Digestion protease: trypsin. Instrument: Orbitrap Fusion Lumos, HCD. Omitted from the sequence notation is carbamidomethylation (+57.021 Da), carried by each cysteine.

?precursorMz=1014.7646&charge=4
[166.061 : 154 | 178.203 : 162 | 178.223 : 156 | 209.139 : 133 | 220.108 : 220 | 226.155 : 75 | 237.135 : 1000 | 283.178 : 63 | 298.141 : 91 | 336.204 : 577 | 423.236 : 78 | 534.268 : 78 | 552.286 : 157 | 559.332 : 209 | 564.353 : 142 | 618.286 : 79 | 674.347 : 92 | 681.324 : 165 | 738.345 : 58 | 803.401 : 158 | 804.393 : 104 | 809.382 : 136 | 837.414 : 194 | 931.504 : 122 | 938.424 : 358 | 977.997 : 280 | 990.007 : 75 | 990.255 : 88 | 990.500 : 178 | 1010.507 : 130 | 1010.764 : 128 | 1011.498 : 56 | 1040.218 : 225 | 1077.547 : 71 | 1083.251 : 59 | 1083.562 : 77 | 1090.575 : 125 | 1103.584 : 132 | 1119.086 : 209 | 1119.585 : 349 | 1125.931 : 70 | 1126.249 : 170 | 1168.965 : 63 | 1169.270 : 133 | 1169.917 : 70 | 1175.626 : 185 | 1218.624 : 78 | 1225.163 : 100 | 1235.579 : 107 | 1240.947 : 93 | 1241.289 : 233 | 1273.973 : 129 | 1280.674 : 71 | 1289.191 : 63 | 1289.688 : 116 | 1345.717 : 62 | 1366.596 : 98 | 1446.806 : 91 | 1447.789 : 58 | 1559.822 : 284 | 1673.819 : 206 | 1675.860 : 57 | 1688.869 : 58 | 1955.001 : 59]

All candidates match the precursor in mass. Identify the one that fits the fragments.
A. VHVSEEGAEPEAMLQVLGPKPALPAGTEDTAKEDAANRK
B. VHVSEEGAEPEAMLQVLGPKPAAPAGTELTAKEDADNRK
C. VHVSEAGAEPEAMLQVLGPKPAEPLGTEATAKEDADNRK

Final answer: A, VHVSEEGAEPEAMLQVLGPKPALPAGTEDTAKEDAANRK. The number of matched b and y ions is 30 for A, 23 for B and 10 for C.

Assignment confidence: very strong, 99%
Identified fragments:
209.14 → a2
226.16 → internal-PK
237.14 → b2
283.18 → internal-GPK
298.14 → internal-AEP
336.20 → b3
423.24 → b4
534.27 → b5-H2O
552.29 → b5
559.33 → y5
618.29 → b12++
681.32 → b6
738.35 → b7
803.40 → y7
809.38 → b8
837.41 → y16++
931.50 → y8
938.42 → b9
978.00 → y19++
990.01 → y38++++
990.26 → y38++++ 13C
990.50 → y38++++ 13C2
1010.51 → parent-NH3++++
1010.76 → parent-NH3++++ 13C
1040.22 → y30+++
1090.58 → y21++
1103.58 → y10
1119.09 → y22++
1119.59 → y22++ 13C
1125.93 → y33+++
1175.63 → y23++
1218.62 → y11
1225.16 → y24++
1240.95 → y36+++
1241.29 → y36+++ 13C
1273.97 → y37+++
1280.67 → y25-NH3++
1289.19 → y25++
1289.69 → y25++ 13C
1345.72 → y26++
1366.60 → b13
1559.82 → y30++
1673.82 → y16
1955.00 → y19